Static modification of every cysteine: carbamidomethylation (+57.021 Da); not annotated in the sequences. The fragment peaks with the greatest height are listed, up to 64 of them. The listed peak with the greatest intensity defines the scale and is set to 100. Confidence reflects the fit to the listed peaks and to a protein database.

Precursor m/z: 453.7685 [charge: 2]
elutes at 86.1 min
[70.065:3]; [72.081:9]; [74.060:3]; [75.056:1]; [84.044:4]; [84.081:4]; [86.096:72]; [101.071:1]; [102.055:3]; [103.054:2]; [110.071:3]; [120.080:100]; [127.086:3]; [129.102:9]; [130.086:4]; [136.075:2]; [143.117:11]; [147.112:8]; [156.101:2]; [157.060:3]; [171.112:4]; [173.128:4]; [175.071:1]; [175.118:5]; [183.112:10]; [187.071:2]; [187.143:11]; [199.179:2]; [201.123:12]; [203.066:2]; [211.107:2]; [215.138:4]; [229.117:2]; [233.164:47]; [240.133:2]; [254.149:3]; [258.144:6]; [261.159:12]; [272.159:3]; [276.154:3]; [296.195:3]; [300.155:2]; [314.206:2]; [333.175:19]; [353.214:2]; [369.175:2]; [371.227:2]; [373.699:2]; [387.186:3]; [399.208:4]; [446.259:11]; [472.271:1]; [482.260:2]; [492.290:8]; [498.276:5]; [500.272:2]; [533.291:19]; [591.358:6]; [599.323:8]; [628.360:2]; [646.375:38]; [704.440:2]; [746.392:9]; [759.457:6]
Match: FLLSIGEK - confident
Mods: none | Formula: C43H71N9O12 | Monoisotopic mass: 905.5222 Da | Precursor mass error: +0.3 ppm | Matched intensity: 78% | Cleavages seen: 7 of 7 | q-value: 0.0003 | Species: Mytilus edulis | Order not shown by the fragments: none
Peaks accounted for:
[70.065:3] <n/a>; [72.081:9] <n/a>; [74.060:3] <n/a>; [75.056:1] <n/a>; [84.044:4] <E-H2O immonium>; [84.081:4] <K-NH3 immonium>; [86.096:72] <L/I immonium>; [101.071:1] <n/a>; [102.055:3] <E immonium>; [103.054:2] <n/a>; [110.071:3] <n/a>; [120.080:100] <F immonium>; [127.086:3] <n/a>; [129.102:9] <y1-H2O>; [130.086:4] <y1-NH3>; [136.075:2] <n/a>; [143.117:11] <int(IG-CO)>; [147.112:8] <y1>; [156.101:2] <n/a>; [157.060:3] <n/a>; [171.112:4] <int(IG)>; [173.128:4] <int(LS-CO)>; [175.071:1] <n/a>; [175.118:5] <n/a>; [183.112:10] <int(LS-H2O)>; [187.071:2] <int(GE)>; [187.143:11] <n/a>; [199.179:2] <n/a>; [201.123:12] <int(LS)>; [203.066:2] <n/a>; [211.107:2] <n/a>; [215.138:4] <n/a>; [229.117:2] <n/a>; [233.164:47] <a2>; [240.133:2] <n/a>; [254.149:3] <n/a>; [258.144:6] <y2-H2O>; [261.159:12] <b2>; [272.159:3] <n/a>; [276.154:3] <y2>; [296.195:3] <int(LLS-H2O)>; [300.155:2] <int(IGE)>; [314.206:2] <int(LLS)>; [333.175:19] <y3>; [353.214:2] <n/a>; [369.175:2] <n/a>; [371.227:2] <y7-H2O²⁺>; [373.699:2] <n/a>; [387.186:3] <int(SIGE)>; [399.208:4] <n/a>; [446.259:11] <y4>; [472.271:1] <n/a>; [482.260:2] <n/a>; [492.290:8] <n/a>; [498.276:5] <n/a>; [500.272:2] <n/a>; [533.291:19] <y5>; [591.358:6] <n/a>; [599.323:8] <n/a>; [628.360:2] <y6-H2O>; [646.375:38] <y6>; [704.440:2] <n/a>; [746.392:9] <n/a>; [759.457:6] <y7>

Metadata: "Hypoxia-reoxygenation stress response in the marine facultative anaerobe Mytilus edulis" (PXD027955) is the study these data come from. The sample analysed here came from Mytilus edulis. Recorded for this sample: material: digestive gland mitochondria; extract: phosphoprotein enrichment; treatment: hypoxia-reoxygenation (10 min anoxia, 15 min reoxygenation). Protein digestion was performed with trypsin. MS used: Q Exactive.